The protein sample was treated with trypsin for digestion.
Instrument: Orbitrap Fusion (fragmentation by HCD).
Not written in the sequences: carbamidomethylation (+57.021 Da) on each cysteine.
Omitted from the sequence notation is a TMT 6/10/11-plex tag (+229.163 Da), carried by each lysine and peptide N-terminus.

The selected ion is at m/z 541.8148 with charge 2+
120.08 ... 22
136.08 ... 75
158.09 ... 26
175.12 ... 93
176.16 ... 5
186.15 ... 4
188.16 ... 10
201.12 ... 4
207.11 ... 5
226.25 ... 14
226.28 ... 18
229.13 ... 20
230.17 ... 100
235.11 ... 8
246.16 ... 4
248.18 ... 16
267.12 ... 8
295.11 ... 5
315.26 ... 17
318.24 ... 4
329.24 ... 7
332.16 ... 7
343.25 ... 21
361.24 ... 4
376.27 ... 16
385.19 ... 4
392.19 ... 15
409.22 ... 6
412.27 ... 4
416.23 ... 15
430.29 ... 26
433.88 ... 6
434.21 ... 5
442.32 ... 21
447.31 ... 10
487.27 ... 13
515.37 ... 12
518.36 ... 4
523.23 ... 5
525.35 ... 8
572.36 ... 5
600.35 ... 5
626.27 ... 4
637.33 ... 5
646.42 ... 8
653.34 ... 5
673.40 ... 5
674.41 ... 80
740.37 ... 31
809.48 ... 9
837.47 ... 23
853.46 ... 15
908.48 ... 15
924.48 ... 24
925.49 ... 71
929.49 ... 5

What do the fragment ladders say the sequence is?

Precursor m/z 541.8148, charge 2+, neutral mass 1081.615 Da.

y ions in order from the C-terminus, measured from water plus a proton (19.018):
y1 175.12: +156.10 = R
y2 246.16: +71.04 = A
y3 409.22: +163.06 = Y
y5 653.34: +244.12 = a gap that fits F + P, or L/I + M (order open)
y6 740.37: +87.03 = S
MH+ - last y ion: 342.25 = L/I with the terminal +229.16

The b series is read from the N-terminus and starts from a proton (1.007):
b1 343.25: +342.24 = L/I with the terminal +229.16
b2 430.29: +87.04 = S
b4 674.41: +244.12 = a gap that fits F + P, or L/I + M (order open)
b5 837.47: +163.06 = Y
From the last b ion to the whole peptide (MH+, less water): 227.14 = a gap that fits A + R, or L/I + N, or Q + V (order open)

Result: LS[244.12]YAR, incomplete where a mass is shown. Each L may be isoleucine.

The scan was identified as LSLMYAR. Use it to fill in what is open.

LM weighs 244.125, for the gap of 244.12.
Total: 1081.616 Da calculated, 1081.615 Da from the precursor.

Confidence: 95%
Ions assigned: 175.12 [y1 +R]; 246.16 [y2 +A]; 409.22 [y3 +Y]; 653.34 [y5 +LM]; 740.37 [y6 +S]; 343.25 [b1 +L]; 430.29 [b2 +S]; 674.41 [b4 +LM]; 837.47 [b5 +Y]; 158.09 [y1-NH3]; 229.13 [y2-NH3]; 392.19 [y3-NH3]; 523.23 [y4-NH3]; 412.27 [b2-H2O]; 525.35 [b3-H2O]; 315.26 [a1]; 515.37 [a3]; 646.42 [a4]; 809.48 [a5]; 201.12 [internal SL]; 207.11 [internal YA-CO]; 235.11 [internal YA]; 267.12 [internal MY-CO]; 295.11 [internal MY]; 332.16 [internal SLM]; 136.08 [imm. Y]; 230.17 [whole tag]